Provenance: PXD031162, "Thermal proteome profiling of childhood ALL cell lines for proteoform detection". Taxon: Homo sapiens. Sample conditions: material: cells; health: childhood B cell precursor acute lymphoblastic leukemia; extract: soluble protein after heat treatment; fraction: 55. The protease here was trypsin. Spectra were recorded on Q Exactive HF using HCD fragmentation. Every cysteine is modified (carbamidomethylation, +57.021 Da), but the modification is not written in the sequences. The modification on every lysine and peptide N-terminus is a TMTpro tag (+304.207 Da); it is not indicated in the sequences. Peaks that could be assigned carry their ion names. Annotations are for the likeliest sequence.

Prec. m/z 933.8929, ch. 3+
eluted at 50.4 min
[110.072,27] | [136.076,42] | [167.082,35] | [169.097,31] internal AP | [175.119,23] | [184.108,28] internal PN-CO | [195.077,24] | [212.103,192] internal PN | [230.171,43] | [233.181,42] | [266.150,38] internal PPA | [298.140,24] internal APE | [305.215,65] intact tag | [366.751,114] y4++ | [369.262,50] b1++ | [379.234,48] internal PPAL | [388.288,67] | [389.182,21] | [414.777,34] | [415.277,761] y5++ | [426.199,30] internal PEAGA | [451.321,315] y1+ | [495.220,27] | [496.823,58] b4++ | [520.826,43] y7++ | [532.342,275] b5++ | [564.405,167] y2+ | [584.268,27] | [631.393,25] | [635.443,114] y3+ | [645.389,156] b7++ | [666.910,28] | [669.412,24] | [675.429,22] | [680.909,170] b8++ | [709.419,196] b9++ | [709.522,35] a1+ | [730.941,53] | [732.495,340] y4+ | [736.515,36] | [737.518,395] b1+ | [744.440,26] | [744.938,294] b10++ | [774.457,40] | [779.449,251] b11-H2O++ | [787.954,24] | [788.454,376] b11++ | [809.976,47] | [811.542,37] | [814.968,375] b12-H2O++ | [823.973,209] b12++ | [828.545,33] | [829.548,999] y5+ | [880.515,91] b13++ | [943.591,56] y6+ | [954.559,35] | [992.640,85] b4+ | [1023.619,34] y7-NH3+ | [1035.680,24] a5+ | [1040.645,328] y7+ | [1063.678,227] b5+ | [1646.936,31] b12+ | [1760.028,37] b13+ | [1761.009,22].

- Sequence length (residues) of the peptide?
  20 residues in total.

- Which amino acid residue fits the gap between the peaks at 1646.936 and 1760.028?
  For a gap of 113.092, the match is leucine or isoleucine (L/I), with residue mass 113.084.

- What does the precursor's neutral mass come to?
  Neutral mass = 3 × (m/z − 1.00728) = 2798.657 Da.

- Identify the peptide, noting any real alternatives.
  KPSAAPEAGASALPNPPALK
Confidence: 0.99

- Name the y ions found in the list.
  y1, y2, y3, y4, y5, y6 and y7.